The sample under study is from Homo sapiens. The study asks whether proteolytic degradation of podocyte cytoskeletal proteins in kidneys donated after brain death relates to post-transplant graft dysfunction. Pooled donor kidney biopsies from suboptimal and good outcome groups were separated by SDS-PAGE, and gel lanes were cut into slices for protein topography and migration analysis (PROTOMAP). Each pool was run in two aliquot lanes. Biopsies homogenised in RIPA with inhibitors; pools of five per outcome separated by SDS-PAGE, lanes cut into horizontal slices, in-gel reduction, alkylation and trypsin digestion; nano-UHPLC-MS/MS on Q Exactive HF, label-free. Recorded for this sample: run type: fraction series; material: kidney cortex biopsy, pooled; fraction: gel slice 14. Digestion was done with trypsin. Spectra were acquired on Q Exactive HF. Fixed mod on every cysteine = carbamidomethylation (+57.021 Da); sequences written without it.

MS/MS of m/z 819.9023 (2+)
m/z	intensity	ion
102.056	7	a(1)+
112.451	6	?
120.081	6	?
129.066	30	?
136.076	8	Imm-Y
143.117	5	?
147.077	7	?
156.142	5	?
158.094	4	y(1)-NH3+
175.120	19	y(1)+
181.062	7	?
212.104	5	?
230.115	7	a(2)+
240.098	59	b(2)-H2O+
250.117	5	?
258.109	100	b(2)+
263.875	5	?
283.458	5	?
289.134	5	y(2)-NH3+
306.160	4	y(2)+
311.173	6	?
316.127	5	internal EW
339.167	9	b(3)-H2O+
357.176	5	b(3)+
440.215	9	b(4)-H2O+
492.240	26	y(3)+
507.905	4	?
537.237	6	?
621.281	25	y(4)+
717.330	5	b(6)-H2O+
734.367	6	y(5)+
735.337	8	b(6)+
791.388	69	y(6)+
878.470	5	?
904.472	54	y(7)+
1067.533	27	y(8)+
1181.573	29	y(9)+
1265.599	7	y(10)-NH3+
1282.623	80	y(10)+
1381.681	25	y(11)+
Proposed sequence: [Acetyl]-SQVTNYLGIEWMR
P(correct): 85%
Chemical formula: C73H111N19O22S; Calculated monoisotopic mass: 1637.7872 Da; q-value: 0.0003; Protein match: Glycine amidinotransferase, mitochondrial (GATM, P50440); Position in protein: 270-282; Protein's organism: Homo sapiens; Stretches of unproven order: S1-Q2